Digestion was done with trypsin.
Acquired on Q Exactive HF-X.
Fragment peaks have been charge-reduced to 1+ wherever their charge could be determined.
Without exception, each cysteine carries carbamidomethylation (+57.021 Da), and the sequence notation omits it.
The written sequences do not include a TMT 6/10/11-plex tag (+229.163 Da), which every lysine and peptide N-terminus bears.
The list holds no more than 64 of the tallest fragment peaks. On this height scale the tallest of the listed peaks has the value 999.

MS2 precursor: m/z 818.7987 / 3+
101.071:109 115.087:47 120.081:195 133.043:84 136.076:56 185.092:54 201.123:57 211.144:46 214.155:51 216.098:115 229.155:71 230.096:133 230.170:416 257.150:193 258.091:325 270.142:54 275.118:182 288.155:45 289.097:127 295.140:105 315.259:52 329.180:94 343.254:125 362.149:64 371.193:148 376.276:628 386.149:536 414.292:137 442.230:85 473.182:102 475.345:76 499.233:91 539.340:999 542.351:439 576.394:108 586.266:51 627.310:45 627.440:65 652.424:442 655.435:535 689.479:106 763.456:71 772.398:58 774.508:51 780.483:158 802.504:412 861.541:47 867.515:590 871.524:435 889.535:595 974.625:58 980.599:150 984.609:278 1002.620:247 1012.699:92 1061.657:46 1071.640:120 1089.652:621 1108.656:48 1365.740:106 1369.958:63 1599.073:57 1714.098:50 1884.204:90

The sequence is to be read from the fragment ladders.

A neutral mass of 2453.374 Da follows from the precursor at m/z 818.7987 with charge 3+.

In the y series, reading runs from the C-terminus and begins at water plus a proton (19.018):
y1 376.276: +357.258 = K(+229.16)
y2 539.340: +163.064 = Y
y3 652.424: +113.084 = L/I
y4 780.483: +128.059 = Q
y5 867.515: +87.032 = S
y6 980.599: +113.084 = L/I
y7 1108.656: +128.057 = Q
y9 1365.740: +257.084 = a gap, perhaps C(+57.02) + P, or E + Q
From: last y ion; to: whole peptide (MH+); difference: 1088.64 = an open gap

b series, N-terminal residue first, counted from a proton (1.007):
b1 343.254: +342.247 = L/I with the terminal +229.16
b2 414.292: +71.038 = A
b3 542.351: +128.059 = Q
b4 655.435: +113.084 = L/I
b5 802.504: +147.069 = F
b6 889.535: +87.031 = S
b7 1002.620: +113.085 = L/I
b8 1089.652: +87.032 = S

Putting the steps together: LAQLFSLS[gap 257.084]QLSQLYK. This is not a full sequence. Leu and Ile weigh the same, so both are written L.

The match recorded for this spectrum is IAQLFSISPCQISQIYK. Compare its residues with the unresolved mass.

257.084: PC[+57.0215], 257.083 by calculation
Total: 2453.376 Da calculated, 2453.374 Da from the precursor.

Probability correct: 0.99
Peaks accounted for: 101.071: imm. Q; 120.081: imm. F; 133.043: imm. C(cam); 136.076: imm. Y; 185.092: int SP; 201.123: int SI; 216.098: int SQ; 230.096: int PC-CO; 230.170: intact tag; 258.091: int PC; 288.155: int SIS; 289.097: int CQ; 315.259: a1; 329.180: int QIS; 343.254: b1; 376.276: y1; 386.149: int PCQ; 414.292: b2; 473.182: int SPCQ; 499.233: int PCQI; 539.340: y2; 542.351: b3; 586.266: int PCQIS; 627.440: a4; 652.424: y3; 655.435: b4; 763.456: y4-NH3; 774.508: a5; 780.483: y4; 802.504: b5; 861.541: a6; 867.515: y5; 871.524: b6-H2O; 889.535: b6; 974.625: a7; 980.599: y6; 984.609: b7-H2O; 1002.620: b7; 1061.657: a8; 1071.640: b8-H2O; 1089.652: b8; 1108.656: y7; 1365.740: y9